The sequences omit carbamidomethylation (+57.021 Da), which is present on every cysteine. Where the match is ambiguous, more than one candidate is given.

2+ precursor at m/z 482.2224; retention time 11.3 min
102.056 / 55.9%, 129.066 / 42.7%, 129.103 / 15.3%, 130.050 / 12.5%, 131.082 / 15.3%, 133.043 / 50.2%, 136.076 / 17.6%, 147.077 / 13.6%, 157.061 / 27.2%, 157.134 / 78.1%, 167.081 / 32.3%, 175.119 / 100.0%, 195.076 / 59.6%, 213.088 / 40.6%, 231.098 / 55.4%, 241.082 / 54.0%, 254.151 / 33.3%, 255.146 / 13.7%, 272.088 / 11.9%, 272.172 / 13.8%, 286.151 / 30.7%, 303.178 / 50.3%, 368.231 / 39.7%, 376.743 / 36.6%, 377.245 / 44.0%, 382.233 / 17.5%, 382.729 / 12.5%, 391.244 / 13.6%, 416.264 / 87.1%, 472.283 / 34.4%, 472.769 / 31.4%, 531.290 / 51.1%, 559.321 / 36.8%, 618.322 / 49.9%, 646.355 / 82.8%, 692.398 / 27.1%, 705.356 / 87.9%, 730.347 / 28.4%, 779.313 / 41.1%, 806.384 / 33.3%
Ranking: {"EESSDLQR": "99%"}
Chemical formula: C37H62N12O18
Error: -0.3 ppm
Intensity explained: 39%
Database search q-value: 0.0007
Observed mass: 962.430 Da
Order not shown by the fragments: none
Annotated peaks: 175.119 [y1], 303.178 [y2], 416.264 [y3], 531.290 [y4], 618.322 [y5], 705.356 [y6], 286.151 [y2-17], 241.082 [b2-18], 102.056 [a1], 231.098 [a2]

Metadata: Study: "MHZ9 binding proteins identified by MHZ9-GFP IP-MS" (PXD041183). In terms of species, the sample is from Oryza sativa. Peptides were produced with trypsin as the protease. For these measurements the instrument was Q Exactive.